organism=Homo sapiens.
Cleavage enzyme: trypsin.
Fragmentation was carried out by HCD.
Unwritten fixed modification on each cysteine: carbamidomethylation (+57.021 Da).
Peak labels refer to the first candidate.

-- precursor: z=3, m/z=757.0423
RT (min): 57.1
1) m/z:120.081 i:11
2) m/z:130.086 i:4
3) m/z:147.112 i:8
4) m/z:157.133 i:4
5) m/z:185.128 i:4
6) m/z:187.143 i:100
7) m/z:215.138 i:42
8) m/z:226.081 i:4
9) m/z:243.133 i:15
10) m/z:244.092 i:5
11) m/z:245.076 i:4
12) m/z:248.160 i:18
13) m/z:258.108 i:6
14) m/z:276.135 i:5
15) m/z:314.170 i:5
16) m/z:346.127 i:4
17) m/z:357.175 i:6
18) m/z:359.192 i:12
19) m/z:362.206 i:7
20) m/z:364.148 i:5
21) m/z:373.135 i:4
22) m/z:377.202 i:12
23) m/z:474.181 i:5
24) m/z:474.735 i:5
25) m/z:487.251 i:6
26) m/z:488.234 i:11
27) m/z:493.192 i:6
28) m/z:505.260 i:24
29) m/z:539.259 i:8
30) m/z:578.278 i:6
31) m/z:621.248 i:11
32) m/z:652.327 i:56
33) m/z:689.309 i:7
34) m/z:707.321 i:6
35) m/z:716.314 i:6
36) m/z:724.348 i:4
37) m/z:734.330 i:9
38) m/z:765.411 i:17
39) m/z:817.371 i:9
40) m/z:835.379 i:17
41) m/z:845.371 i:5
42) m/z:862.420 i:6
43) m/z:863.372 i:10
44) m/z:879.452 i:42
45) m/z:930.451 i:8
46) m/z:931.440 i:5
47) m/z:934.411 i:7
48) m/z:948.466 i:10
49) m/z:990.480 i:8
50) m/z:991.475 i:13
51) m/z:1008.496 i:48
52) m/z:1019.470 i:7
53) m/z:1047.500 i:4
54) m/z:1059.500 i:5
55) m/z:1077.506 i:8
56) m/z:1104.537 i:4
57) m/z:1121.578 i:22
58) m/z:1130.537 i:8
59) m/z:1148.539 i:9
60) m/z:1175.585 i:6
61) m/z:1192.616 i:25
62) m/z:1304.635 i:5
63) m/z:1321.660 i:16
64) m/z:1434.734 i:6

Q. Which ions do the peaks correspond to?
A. a2 at 187.143, y5 at 652.327, y8 at 1008.496, y7 at 879.452, b2 at 215.138, y10 at 1192.616, y4 at 505.260, y9 at 1121.578, y2 at 248.160, y6 at 765.411, b7 at 835.379, y11 at 1321.660, internal LE at 243.133, y8-NH3 at 991.475, y3 at 377.202, y3-H2O at 359.192, F immonium at 120.081, y4-NH3 at 488.234, b8 at 948.466, b7-H2O at 817.371, b10 at 1148.539, b10-H2O at 1130.537, y1 at 147.112, y8-H2O at 990.480, b8-H2O at 930.451, b9 at 1077.506, b6-H2O at 689.309, b3 at 362.206, y4-H2O at 487.251, internal EQ at 258.108, y7-NH3 at 862.420, internal FTDE at 493.192, y10-NH3 at 1175.585, internal LEN at 357.175, b6 at 707.321, y12 at 1434.734, b5 at 578.278, internal TDEQ at 474.181, internal FTD at 364.148, internal LEA at 314.170, b9-H2O at 1059.500, b8-NH3 at 931.440, internal EN at 244.092, internal FQ at 276.135, y11-NH3 at 1304.635, internal DEQ at 373.135, internal AL-CO at 157.133, internal AL at 185.128, internal EN-H2O at 226.081, y1-NH3 at 130.086, internal DE at 245.076

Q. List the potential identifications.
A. TIFTDEQLEALENLFQETK (prob. 0.99)

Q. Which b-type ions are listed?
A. b2, b3, b5, b6, b7, b8, b9 and b10.

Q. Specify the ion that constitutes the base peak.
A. m/z 187.143 is a2: the first 2 residues (TI), charge 1+, minus CO.